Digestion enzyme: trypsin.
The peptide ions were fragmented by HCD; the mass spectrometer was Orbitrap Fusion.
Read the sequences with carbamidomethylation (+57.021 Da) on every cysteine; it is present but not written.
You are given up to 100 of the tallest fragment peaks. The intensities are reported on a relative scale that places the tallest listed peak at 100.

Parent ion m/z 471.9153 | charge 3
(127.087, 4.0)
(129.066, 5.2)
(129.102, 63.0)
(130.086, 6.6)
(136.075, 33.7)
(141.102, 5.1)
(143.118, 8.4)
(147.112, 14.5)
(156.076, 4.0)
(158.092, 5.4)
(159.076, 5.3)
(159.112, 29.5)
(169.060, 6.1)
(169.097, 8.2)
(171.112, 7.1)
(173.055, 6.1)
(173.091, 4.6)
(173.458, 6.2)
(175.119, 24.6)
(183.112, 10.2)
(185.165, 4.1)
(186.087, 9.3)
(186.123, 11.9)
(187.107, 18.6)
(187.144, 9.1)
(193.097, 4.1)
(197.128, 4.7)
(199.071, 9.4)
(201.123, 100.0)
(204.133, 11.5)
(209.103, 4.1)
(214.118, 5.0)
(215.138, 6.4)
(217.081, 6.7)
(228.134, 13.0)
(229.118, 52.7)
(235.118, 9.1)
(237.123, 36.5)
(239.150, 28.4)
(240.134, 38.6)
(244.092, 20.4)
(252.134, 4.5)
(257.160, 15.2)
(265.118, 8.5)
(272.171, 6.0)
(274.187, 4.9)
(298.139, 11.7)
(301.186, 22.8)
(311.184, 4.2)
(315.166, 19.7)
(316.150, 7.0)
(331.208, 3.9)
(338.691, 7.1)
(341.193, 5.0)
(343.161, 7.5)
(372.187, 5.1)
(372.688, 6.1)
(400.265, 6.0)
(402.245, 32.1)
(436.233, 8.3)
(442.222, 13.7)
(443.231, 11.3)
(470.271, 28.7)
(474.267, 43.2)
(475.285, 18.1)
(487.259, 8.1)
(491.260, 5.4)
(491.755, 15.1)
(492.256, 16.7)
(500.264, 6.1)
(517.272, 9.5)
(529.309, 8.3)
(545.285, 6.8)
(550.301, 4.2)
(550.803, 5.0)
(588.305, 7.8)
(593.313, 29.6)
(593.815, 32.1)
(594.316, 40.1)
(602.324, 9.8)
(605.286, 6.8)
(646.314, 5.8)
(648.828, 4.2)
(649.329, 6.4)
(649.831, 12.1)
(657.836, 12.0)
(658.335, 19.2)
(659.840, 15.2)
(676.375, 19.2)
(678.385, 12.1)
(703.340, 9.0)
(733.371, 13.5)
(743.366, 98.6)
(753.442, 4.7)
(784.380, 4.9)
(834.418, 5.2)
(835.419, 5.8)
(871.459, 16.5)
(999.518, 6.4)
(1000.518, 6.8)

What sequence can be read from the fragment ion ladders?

A neutral mass of 1412.724 Da follows from the precursor at m/z 471.9153 with charge 3+.

y ions, from the C-terminus, starting at water plus a proton (19.018):
y1 175.119: +156.101 = R
y2 274.187: +99.068 = V
y3 331.208: +57.021 = G
y4 402.245: +71.037 = A
y5 517.272: +115.027 = D
y6 646.314: +129.042 = E
y7 743.366: +97.052 = P
y8 871.459: +128.093 = K
y9 999.518: +128.059 = Q
From the final y ion to the whole peptide (MH+): 414.21 = residues left unassigned

Series: b; read from: N-terminus; start: a proton (1.007):
b2 229.118: +228.111 = a gap, perhaps D + L/I, or E + V, or M + P
b3 316.150: +87.032 = S

Between the cleavages of b 316.150 and y 999.518, by the precursor mass: 99.07 = V

These singly charged ions give only part of the sequence: <228.111>SVQKPEDAGVR.

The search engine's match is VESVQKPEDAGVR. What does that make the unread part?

Gap 228.111 -> VE (228.111)
Calculated mass 1412.726 Da; observed 1412.724 Da.

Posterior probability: 0.99
Identified fragments:
m/z 158.092: y1-NH3
m/z 175.119: y1
m/z 201.123: a2
m/z 228.134: AGV internal
m/z 229.118: b2
m/z 244.092: DAG internal
m/z 257.160: y2-NH3
m/z 274.187: y2
m/z 298.139: b3-H2O
m/z 315.166: SVQ internal
m/z 316.150: b3
m/z 331.208: y3
m/z 343.161: DAGV internal
m/z 372.187: y7++
m/z 402.245: y4
m/z 436.233: y8++
m/z 491.260: y9-H2O++
m/z 491.755: y9-NH3++
m/z 492.256: y9-NH3++ M+1
m/z 500.264: y9++
m/z 517.272: y5
m/z 593.313: y11++
m/z 593.815: y11++ M+1
m/z 594.316: y11++ M+2
m/z 646.314: y6
m/z 648.828: y12-H2O++
m/z 649.329: y12-H2O++ M+1
m/z 657.836: y12++
m/z 658.335: y12++ M+1
m/z 743.366: y7
m/z 871.459: y8
m/z 999.518: y9
m/z 1000.518: y9 M+1